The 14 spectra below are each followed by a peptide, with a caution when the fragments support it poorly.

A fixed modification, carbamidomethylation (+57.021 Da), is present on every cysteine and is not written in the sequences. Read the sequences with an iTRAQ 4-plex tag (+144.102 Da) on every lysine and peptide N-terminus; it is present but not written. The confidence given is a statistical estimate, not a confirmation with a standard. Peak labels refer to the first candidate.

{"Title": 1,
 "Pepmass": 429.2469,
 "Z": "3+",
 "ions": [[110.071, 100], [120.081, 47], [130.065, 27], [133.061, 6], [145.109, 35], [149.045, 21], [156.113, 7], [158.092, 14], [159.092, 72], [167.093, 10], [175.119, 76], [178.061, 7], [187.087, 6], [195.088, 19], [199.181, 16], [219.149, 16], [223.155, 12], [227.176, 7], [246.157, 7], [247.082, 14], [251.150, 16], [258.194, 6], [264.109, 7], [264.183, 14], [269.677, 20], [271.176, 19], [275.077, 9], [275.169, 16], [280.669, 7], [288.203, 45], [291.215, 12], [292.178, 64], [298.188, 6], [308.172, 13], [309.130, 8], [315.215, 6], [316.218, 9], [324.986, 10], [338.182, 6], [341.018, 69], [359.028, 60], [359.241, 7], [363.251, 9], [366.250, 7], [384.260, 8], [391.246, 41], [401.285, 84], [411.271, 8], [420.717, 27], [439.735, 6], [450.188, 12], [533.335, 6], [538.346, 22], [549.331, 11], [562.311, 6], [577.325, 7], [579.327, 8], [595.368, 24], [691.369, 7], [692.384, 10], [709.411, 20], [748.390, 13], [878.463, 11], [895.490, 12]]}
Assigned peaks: 110.071 (immonium H), 401.285 (y3), 175.119 (y1), 159.092 (immonium W), 292.178 (b1), 120.081 (immonium F), 288.203 (y2), 391.246 (b2), 145.109 (cleaved tag), 595.368 (y5), 538.346 (y4), 269.677 (y4++), 709.411 (y6), 271.176 (y2-NH3), 195.088 (GH internal), 251.150 (HL internal), 199.181 (LL-CO internal), 158.092 (y1-NH3), 264.183 (a1), 748.390 (b5), 308.172 (GHL internal), 223.155 (HL-CO internal), 895.490 (y7), 549.331 (a3), 878.463 (y7-NH3), 692.384 (y6-NH3), 167.093 (GH-CO internal), 363.251 (a2), 384.260 (y3-NH3), 309.130 (NGH internal), 227.176 (LL internal), 577.325 (b3), 691.369 (b4), 439.735 (y7-NH3++), 298.188 (y5++)
Proposed peptide: FVWNGHLLR
ID confidence: 0.99

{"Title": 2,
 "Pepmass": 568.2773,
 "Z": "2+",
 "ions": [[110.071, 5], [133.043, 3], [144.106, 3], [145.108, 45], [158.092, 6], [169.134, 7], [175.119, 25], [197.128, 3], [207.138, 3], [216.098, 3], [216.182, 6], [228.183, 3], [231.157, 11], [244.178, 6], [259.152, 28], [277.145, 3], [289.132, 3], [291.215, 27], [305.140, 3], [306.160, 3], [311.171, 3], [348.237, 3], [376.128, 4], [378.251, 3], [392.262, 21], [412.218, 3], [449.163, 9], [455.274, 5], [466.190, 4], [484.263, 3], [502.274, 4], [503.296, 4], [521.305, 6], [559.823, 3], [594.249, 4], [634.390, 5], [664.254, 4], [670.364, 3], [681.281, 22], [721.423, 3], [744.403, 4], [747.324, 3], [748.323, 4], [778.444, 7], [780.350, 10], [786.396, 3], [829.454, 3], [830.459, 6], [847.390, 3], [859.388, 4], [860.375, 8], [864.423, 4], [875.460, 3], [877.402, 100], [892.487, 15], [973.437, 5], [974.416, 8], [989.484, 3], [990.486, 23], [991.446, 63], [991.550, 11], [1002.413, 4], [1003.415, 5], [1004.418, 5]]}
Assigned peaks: 877.402 (y7), 145.108 (cleaved tag), 259.152 (b1), 175.119 (y1), 681.281 (y5), 231.157 (a1), 780.350 (y6), 449.163 (y3-NH3), 860.375 (y7-NH3), 169.134 (PV-CO internal), 158.092 (y1-NH3), 455.274 (b3), 376.128 (SQC internal), 664.254 (y5-NH3), 859.388 (y7-H2O), 466.190 (y3), 594.249 (y4), 306.160 (y2), 670.364 (b5), 216.098 (SQ internal), 289.132 (y2-NH3), 133.043 (immonium C(cam)), 197.128 (PV internal), 412.218 (PVSQ internal)
Proposed peptide: NPVSQCMR
ID confidence: 0.99

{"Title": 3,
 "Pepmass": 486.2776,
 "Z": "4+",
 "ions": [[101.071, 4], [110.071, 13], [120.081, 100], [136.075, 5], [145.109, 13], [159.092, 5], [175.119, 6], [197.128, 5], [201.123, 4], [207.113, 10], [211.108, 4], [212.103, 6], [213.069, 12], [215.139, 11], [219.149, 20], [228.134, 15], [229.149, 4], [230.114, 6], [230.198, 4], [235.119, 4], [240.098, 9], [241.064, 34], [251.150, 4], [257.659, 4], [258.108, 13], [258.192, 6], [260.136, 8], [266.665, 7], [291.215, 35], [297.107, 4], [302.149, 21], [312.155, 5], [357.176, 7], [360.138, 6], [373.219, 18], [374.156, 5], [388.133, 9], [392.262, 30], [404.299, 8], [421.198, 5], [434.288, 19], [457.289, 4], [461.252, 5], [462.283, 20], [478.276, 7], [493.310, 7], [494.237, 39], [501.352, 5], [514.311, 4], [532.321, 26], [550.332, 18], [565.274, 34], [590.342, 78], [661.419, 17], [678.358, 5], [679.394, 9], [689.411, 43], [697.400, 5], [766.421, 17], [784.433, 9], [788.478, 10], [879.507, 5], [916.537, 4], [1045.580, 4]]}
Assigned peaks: 120.081 (immonium F), 590.342 (b5), 689.411 (b6), 291.215 (y1), 392.262 (y2), 532.321 (y4-H2O), 462.283 (b3), 434.288 (a3), 550.332 (y4), 661.419 (a6), 766.421 (y6-H2O), 228.134 (VQ internal), 258.108 (QE internal), 145.109 (cleaved tag), 788.478 (b7), 240.098 (QE-H2O internal), 784.433 (y6), 679.394 (y5-H2O), 493.310 (y3), 357.176 (VQE internal), 266.665 (y4-H2O++), 230.114 (QE-CO internal), 258.192 (b1), 697.400 (y5), 879.507 (y7-H2O), 916.537 (b8), 101.071 (immonium Q), 1045.580 (b9), 201.123 (IS internal), 230.198 (a1)
Proposed peptide: LGFAGVVQEISFGTTK
ID confidence: 0.99

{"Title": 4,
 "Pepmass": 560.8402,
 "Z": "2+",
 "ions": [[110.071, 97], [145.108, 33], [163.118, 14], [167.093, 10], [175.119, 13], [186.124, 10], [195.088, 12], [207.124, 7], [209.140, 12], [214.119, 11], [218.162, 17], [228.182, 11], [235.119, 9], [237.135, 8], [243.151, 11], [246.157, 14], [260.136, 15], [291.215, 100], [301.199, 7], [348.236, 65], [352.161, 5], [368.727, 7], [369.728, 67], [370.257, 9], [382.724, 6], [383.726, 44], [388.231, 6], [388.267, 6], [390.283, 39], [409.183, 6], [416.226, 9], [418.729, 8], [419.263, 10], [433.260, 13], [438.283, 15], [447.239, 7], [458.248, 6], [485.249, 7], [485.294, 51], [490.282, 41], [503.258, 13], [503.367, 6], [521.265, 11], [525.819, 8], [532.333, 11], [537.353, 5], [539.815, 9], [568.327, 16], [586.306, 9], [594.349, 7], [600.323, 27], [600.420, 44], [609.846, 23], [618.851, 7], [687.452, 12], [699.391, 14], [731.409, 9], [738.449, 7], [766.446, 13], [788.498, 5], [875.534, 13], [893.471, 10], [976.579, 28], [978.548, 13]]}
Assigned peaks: 291.215 (y1), 600.420 (y4), 390.283 (y2), 145.108 (cleaved tag), 218.162 (a1), 246.157 (b1), 875.534 (y7), 503.258 (b4-H2O), 687.452 (y5), 521.265 (b4), 731.409 (b6), 416.226 (b3-H2O), 503.367 (y3), 788.498 (y6)
Proposed peptide: TSTSPIVK
ID confidence: 0.90

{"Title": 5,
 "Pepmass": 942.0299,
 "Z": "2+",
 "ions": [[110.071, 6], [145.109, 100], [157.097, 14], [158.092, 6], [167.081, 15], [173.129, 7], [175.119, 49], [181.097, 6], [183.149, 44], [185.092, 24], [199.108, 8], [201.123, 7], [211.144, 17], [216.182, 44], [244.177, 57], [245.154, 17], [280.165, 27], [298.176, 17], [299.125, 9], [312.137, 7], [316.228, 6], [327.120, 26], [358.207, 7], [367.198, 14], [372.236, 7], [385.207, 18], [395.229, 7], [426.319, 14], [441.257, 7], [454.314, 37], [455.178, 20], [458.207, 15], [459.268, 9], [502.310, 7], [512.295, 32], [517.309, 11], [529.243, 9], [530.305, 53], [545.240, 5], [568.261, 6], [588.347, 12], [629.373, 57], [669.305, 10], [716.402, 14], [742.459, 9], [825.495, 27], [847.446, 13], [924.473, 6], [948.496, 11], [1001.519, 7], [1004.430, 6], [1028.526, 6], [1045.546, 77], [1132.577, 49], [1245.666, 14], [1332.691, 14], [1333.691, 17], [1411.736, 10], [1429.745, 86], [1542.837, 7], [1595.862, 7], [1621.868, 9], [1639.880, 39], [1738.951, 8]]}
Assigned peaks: 145.109 (cleaved tag), 1429.745 (y14), 1045.546 (y10), 244.177 (b1), 175.119 (y1), 1132.577 (y11), 216.182 (a1), 183.149 (PL-CO internal), 1639.880 (y16), 454.314 (b3), 280.165 (LPS-H2O internal), 185.092 (PS internal), 385.207 (PSLS internal), 298.176 (LPS internal), 1333.691 (y13 M+1), 211.144 (PL internal), 167.081 (PS-H2O internal), 458.207 (PTMQ internal), 157.097 (PS-CO internal), 1332.691 (y13), 1245.666 (y12), 426.319 (a3), 716.402 (y7), 847.446 (y8), 588.347 (y6), 517.309 (y5), 948.496 (y9), 1411.736 (y14-H2O), 1621.868 (y16-H2O), 529.243 (PTMQA internal), 199.108 (PT internal), 395.229 (PLPS internal), 201.123 (SL internal), 1542.837 (y15), 173.129 (SL-CO internal), 181.097 (PT-H2O internal), 158.092 (y1-NH3), 1028.526 (y10-NH3)
Proposed peptide: VPLPSLSPTMQAGTIAR
ID confidence: 0.99

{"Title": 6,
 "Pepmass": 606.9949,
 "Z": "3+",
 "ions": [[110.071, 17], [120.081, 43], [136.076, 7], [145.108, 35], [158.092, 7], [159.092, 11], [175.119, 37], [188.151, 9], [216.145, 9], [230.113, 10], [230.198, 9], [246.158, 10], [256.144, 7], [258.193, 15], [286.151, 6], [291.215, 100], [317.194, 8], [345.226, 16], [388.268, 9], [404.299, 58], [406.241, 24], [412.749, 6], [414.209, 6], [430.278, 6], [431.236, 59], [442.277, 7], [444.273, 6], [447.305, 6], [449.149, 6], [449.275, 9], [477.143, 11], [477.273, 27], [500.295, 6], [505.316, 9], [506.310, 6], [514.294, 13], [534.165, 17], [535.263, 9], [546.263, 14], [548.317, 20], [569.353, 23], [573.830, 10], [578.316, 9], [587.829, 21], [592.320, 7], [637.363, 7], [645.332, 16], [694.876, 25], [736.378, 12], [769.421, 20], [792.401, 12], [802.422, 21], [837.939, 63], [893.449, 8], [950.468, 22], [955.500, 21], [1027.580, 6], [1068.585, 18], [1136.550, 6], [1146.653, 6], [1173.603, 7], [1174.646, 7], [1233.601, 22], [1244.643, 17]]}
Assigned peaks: 431.236 (y3), 120.081 (immonium F), 175.119 (y1), 145.108 (cleaved tag), 694.876 (b11++), 569.353 (b4-NH3), 950.468 (y8), 1233.601 (y10), 587.829 (b9++), 802.422 (y13++), 645.332 (y5), 546.263 (y4), 514.294 (b8++), 792.401 (y6), 159.092 (immonium W), 188.151 (a1), 216.145 (b1), 893.449 (y7), 317.194 (b2), 158.092 (y1-NH3), 1174.646 (b9), 637.363 (b10++), 1027.580 (b8), 1146.653 (a9), 1136.550 (y9), 430.278 (b3), 286.151 (y2-NH3), 414.209 (y3-NH3)
Proposed peptide: ATIRPWGTFVDQQR
ID confidence: 0.99

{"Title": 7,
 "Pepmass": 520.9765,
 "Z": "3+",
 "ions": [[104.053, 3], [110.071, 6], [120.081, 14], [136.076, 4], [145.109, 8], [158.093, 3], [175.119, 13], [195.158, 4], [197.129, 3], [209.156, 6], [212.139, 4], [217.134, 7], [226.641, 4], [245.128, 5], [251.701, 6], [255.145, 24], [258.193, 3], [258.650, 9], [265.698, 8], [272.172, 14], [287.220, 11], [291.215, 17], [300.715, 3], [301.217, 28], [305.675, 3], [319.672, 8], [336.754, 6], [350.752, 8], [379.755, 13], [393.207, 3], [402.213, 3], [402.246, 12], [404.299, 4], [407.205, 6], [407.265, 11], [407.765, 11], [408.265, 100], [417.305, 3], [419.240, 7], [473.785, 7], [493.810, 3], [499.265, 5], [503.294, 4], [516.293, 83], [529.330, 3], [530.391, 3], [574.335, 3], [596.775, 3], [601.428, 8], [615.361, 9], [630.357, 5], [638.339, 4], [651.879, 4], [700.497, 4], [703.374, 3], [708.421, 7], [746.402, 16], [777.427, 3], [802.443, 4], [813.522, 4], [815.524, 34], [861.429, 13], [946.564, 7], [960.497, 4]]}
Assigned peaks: 301.217 (b3++), 291.215 (y1), 145.109 (cleaved tag), 265.698 (b2++), 601.428 (b3), 110.071 (immonium H), 136.076 (immonium Y), 960.497 (y7), 258.193 (b1), 530.391 (b2)
Proposed peptide: LKAAHSYNPK
ID confidence: 0.75

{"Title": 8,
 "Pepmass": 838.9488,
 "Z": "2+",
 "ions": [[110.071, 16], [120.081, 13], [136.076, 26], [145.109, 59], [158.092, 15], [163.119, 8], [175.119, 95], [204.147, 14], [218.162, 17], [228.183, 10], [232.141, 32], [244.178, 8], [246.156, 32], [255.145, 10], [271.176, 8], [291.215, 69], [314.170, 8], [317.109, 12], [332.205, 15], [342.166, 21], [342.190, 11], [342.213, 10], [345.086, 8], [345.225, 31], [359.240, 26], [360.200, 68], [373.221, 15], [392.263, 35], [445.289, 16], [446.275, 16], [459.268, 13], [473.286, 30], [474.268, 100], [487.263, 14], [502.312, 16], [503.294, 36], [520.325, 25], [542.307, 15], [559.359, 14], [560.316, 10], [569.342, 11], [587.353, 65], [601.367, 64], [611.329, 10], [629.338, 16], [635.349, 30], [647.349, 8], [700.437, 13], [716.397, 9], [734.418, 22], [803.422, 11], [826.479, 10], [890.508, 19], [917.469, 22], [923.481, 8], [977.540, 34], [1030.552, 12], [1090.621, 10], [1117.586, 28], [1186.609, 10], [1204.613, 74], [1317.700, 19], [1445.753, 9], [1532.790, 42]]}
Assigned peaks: 175.119 (y1), 1204.613 (y11), 360.200 (b2), 601.367 (y5), 145.109 (cleaved tag), 232.141 (b1), 473.286 (b3), 1117.586 (y10), 359.240 (y3), 917.469 (y8), 1317.700 (y12), 629.338 (b5-H2O), 445.289 (a3), 332.205 (a2), 542.307 (b4-H2O), 158.092 (y1-NH3), 204.147 (a1), 317.109 (NSD internal), 1030.552 (y9), 342.190 (b2-H2O), 803.422 (y7), 1186.609 (y11-H2O), 560.316 (b4), 342.213 (y3-NH3), 716.397 (y6), 1445.753 (y13), 271.176 (y2-NH3), 314.170 (IEA internal), 647.349 (b5)
Proposed peptide: SQISSINSDIEALR
ID confidence: 0.99

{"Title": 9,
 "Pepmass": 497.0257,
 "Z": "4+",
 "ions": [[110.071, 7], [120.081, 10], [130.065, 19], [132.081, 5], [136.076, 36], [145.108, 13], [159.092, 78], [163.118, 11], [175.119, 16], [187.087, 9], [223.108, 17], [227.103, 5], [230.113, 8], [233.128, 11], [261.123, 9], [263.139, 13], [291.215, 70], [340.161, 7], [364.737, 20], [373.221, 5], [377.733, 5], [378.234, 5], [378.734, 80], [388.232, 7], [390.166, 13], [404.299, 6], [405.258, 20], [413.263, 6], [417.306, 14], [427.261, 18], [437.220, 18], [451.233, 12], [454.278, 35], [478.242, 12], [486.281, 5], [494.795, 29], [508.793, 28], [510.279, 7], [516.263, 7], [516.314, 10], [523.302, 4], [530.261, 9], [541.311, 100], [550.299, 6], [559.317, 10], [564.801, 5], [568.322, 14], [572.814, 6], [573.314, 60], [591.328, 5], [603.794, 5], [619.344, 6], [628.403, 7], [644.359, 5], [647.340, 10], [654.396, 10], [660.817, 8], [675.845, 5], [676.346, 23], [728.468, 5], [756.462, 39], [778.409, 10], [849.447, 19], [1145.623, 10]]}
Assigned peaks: 541.311 (y3), 378.734 (b4++), 159.092 (immonium W), 291.215 (y1), 573.314 (b7++), 756.462 (b4), 136.076 (immonium Y), 454.278 (y2), 508.793 (b6++), 427.261 (b5++), 417.306 (b1), 390.166 (PYE internal), 145.108 (cleaved tag), 233.128 (PY-CO internal), 1145.623 (b7), 654.396 (y4), 261.123 (PY internal), 340.161 (PNQ internal), 628.403 (b3), 564.801 (b7-NH3++), 728.468 (a4), 523.302 (y3-H2O)
Proposed peptide: KPNQPYEWISYK
ID confidence: 0.99

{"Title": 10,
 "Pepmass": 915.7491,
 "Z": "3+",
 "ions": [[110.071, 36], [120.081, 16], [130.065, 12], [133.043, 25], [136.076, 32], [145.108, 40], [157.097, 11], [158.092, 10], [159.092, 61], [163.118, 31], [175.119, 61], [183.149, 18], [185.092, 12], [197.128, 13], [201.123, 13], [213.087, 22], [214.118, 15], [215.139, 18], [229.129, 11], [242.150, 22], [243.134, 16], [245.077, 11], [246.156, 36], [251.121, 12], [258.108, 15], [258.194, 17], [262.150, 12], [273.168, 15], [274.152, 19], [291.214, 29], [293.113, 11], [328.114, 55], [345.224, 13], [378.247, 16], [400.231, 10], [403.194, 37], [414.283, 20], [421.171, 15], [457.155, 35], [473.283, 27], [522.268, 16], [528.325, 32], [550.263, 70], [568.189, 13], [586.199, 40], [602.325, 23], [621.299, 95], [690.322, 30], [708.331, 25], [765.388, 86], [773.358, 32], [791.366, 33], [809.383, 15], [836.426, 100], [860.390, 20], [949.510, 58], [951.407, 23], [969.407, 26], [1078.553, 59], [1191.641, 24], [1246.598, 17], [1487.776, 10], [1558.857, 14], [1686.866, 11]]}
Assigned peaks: 836.426 (y7), 621.299 (b4), 765.388 (y6), 550.263 (b3), 175.119 (y1), 1078.553 (y9), 949.510 (y8), 328.114 (PDD internal), 145.108 (cleaved tag), 586.199 (PDDEE internal), 403.194 (b2), 246.156 (y2), 457.155 (PDDE internal), 791.366 (b6-H2O), 136.076 (immonium Y), 690.322 (b5-H2O), 473.283 (y4), 969.407 (b7), 708.331 (b5), 133.043 (immonium C(cam)), 1191.641 (y10), 602.325 (y5), 951.407 (b7-H2O), 213.087 (PD internal), 274.152 (b1), 215.139 (EI-CO internal), 522.268 (a3), 243.134 (EI internal), 120.081 (immonium F), 258.108 (EQ internal), 421.171 (YEQ internal), 809.383 (b6), 345.224 (y3), 185.092 (PD-CO internal), 245.077 (DE internal), 229.129 (y2-NH3), 293.113 (YE internal), 158.092 (y1-NH3)
Proposed peptide: EEFASTCPDDEEIELAYEQVAR
ID confidence: 0.99

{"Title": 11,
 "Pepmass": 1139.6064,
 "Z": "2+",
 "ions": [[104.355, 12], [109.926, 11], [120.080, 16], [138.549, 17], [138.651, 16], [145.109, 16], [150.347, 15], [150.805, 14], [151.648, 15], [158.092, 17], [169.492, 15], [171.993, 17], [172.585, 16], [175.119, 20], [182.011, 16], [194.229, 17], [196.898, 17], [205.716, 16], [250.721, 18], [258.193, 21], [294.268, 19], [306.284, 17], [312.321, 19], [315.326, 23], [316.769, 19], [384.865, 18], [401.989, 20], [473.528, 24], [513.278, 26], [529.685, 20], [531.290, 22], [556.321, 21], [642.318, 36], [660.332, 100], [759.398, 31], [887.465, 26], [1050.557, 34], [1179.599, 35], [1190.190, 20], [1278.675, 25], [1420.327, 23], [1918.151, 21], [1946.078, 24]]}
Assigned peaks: 660.332 (b5), 642.318 (b5-H2O), 1179.599 (y11), 1050.557 (y10), 759.398 (b6), 513.278 (b4-H2O), 887.465 (b7), 1278.675 (y12), 531.290 (b4), 258.193 (b1), 175.119 (y1), 158.092 (y1-NH3), 145.109 (cleaved tag)
Proposed peptide: LEGSEVQLVEYEASAAGLIR
ID confidence: 0.90

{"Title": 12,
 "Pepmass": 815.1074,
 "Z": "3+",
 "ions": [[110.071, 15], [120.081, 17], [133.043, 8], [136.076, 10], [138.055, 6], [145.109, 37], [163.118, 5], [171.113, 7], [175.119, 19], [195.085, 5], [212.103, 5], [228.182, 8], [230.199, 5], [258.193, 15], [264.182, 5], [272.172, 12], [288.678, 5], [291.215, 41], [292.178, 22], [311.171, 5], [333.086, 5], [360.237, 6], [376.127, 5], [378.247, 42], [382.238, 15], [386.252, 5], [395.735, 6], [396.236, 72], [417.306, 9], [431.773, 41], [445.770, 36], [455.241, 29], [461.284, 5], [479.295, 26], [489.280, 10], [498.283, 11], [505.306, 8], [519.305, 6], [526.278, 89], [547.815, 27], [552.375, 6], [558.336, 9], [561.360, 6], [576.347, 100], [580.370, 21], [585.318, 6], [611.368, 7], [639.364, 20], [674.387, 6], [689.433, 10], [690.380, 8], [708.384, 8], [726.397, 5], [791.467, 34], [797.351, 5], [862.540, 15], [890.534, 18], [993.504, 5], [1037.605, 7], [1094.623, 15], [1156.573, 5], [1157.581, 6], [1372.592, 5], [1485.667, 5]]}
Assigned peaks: 576.347 (y4), 396.236 (b4++), 378.247 (y2), 291.215 (y1), 145.109 (cleaved tag), 445.770 (b5++), 791.467 (b4), 547.815 (b7++), 479.295 (y3), 580.370 (b2), 890.534 (b5), 120.081 (immonium F), 862.540 (a5), 1094.623 (b7), 689.433 (y5), 136.076 (immonium Y), 417.306 (b1), 558.336 (y4-H2O), 690.380 (b10++), 133.043 (immonium C(cam)), 171.113 (GI internal), 1037.605 (b6), 360.237 (y2-H2O), 552.375 (a2), 519.305 (b6++), 288.678 (y4++), 333.086 (GDC internal), 461.284 (y3-H2O), 376.127 (CTN internal), 311.171 (PNV internal), 212.103 (PN internal)
Proposed peptide: KYPNVFGIGDCTNLPTSK
ID confidence: 0.99

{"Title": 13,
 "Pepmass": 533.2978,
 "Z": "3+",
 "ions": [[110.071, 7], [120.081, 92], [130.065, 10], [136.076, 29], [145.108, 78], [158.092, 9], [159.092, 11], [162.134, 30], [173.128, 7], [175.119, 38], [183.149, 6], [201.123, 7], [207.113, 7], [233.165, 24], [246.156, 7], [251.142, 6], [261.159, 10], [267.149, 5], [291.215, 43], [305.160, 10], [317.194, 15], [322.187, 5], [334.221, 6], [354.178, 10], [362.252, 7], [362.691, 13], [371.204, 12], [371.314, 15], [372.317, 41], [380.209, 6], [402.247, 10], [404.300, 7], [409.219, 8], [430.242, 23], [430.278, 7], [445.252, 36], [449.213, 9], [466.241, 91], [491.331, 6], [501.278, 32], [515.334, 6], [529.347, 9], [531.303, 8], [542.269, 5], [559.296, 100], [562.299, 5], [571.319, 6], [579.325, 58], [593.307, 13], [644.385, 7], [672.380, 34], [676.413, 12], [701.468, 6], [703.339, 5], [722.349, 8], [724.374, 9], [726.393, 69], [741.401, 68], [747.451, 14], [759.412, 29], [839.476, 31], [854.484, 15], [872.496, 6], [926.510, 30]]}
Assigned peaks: 559.296 (b4), 120.081 (immonium F), 466.241 (y4), 145.108 (cleaved tag), 726.393 (y6), 741.401 (b6-H2O), 579.325 (y5), 175.119 (y1), 445.252 (b3), 672.380 (b5), 839.476 (y7), 926.510 (y8), 759.412 (b6), 233.165 (IF-CO internal), 317.194 (b2), 854.484 (b7-H2O), 261.159 (IF internal), 305.160 (y2-NH3), 449.213 (y4-NH3), 158.092 (y1-NH3), 531.303 (a4), 409.219 (y3), 246.156 (b1), 644.385 (a5), 173.128 (LS-CO internal), 201.123 (LS internal), 872.496 (b7), 562.299 (y5-NH3), 542.269 (b4-NH3), 322.187 (y2)
Proposed peptide: TAQNLSIFLGSFR
ID confidence: 0.99

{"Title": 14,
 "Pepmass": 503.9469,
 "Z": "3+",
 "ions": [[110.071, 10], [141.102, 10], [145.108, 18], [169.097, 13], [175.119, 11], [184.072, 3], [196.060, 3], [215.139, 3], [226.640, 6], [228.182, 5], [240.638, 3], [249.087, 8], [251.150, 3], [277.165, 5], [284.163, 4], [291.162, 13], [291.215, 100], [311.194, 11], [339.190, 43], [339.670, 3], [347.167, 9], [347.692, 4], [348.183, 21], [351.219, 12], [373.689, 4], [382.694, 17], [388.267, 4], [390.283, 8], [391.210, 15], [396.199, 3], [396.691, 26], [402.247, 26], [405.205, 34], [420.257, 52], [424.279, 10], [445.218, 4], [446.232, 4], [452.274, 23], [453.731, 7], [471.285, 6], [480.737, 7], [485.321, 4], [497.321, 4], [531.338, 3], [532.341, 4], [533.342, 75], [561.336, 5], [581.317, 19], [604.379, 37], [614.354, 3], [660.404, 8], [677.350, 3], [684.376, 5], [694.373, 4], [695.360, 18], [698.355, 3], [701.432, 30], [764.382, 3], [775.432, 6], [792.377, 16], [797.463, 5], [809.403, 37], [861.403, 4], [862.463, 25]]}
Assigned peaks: 291.215 (y1), 533.342 (y3), 420.257 (y2), 339.190 (b2), 809.403 (b6), 604.379 (y4), 405.205 (b6++), 701.432 (y5), 396.691 (b6-NH3++), 402.247 (y2-H2O), 452.274 (b3), 348.183 (b5++), 581.317 (b4), 695.360 (b5), 145.108 (cleaved tag), 792.377 (b6-NH3), 291.162 (b4++), 169.097 (PA internal), 351.219 (y5++), 311.194 (a2), 141.102 (PA-CO internal), 424.279 (a3), 110.071 (immonium H), 480.737 (b8-NH3++), 453.731 (b7++), 226.640 (b3++), 797.463 (y6-H2O), 445.218 (b7-NH3++), 339.670 (b5-NH3++), 251.150 (HL internal), 396.199 (b6-H2O++), 677.350 (b5-H2O)
Proposed peptide: GHLENNPALEK
ID confidence: 0.99

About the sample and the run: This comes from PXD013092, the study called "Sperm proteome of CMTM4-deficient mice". Biological source: Mus musculus. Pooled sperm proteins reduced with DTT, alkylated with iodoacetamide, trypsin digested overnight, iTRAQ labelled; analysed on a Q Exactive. Experimental condition: material: sperm; itraq mix: Cmtm4 knockout and wild type. Protease used: trypsin. Instrument of acquisition: Q Exactive.